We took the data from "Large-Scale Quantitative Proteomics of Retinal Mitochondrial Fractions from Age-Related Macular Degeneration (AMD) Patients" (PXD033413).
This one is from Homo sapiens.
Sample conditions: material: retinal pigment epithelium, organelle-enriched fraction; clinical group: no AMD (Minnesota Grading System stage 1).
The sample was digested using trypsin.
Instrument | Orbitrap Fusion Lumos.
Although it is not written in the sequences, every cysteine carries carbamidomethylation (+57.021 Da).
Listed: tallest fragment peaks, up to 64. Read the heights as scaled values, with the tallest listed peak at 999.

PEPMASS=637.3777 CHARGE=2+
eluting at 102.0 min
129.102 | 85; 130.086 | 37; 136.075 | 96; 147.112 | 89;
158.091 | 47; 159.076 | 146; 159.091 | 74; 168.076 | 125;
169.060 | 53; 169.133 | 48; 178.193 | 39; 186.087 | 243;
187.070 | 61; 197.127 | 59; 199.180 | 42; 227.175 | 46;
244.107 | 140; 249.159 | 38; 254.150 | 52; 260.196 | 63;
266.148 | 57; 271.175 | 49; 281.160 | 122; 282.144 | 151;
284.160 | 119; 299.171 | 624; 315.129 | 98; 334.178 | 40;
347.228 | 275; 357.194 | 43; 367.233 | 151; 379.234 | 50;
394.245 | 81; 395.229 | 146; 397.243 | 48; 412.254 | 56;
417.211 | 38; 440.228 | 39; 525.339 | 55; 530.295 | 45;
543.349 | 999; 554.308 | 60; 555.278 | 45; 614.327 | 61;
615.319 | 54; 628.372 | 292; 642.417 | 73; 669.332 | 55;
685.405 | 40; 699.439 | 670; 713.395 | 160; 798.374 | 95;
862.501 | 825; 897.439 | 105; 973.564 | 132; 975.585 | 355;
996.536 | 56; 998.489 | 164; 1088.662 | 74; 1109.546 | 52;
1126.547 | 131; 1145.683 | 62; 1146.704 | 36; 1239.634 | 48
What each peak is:
ion	m/z
y1-H2O	129.102
y1-NH3	130.086
Y immonium	136.075
y1	147.112
a2	158.091
b2-H2O	168.076
b2-NH3	169.060
int. VP-CO	169.133
b2	186.087
int. VP	197.127
int. LL-CO	199.180
int. LL	227.175
int. GVP	254.150
y2	260.196
int. PVS-H2O	266.148
a3	271.175
b3-H2O	281.160
b3-NH3	282.144
int. PVS	284.160
b3	299.171
int. LYG	334.178
y3	347.228
b4-H2O	394.245
b4-NH3	395.229
int. PVSL	397.243
b4	412.254
int. YGVP	417.211
y5-H2O	525.339
y5	543.349
b6-H2O	614.327
precursor-H2O++	628.372
y6	642.417
y7	699.439
b7-H2O	713.395
y8	862.501
y9	975.585
y10	1088.662
y11	1145.683
Assignment: QGLLYGVPVSLK 99%
Modifications: none; Formula: C60H100N14O16; Calculated mass: 1272.7442 Da; Explained intensity: 77%; Bond coverage: 10 of 11; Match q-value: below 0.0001; Species: Homo sapiens; Neutral mass: 1272.741 Da
Another precursor seems to contribute: DAQIGWIQTVEDLHER [z=3] - b2 187.070, b3 315.129, y5 669.332, y6 798.374, y7 897.439, y8 998.489, y9 1126.547, y10 1239.634